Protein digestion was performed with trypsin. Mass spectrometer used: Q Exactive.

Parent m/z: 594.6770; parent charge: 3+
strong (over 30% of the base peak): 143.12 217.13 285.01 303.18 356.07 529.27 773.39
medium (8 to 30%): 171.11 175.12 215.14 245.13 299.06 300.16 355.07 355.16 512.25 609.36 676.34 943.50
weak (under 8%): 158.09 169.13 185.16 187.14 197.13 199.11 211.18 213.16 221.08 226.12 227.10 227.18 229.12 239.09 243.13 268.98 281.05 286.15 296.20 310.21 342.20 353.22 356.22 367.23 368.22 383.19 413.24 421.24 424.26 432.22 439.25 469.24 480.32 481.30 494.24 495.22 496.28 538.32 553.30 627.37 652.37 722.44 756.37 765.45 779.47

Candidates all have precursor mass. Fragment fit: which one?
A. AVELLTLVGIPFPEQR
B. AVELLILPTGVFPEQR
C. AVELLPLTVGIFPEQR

Answer A: AVELLTLVGIPFPEQR.

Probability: 0.99
Peak assignments: a2 = 143.12; y1-NH3 = 158.09; b2 = 171.11; y1 = 175.12; internal LV-CO = 185.16; internal LT-CO = 187.14; internal LT-H2O = 197.13; internal PE-CO = 199.11; internal LV = 213.16; internal LT = 215.14; internal PF-CO = 217.13; internal PE = 227.10; internal LL = 227.18; internal VE = 229.12; internal EL = 243.13; internal PF = 245.13; y2-NH3 = 286.15; b3 = 300.16; y2 = 303.18; internal VEL = 342.20; internal PEQ = 355.16; internal ELL = 356.22; internal VGIP = 367.23; b4 = 413.24; y3 = 432.22; y4-NH3 = 512.25; y4 = 529.27; b6-H2O = 609.36; b6 = 627.37; y5 = 676.34; b7-H2O = 722.44; y6-NH3 = 756.37; y6 = 773.39; y8 = 943.50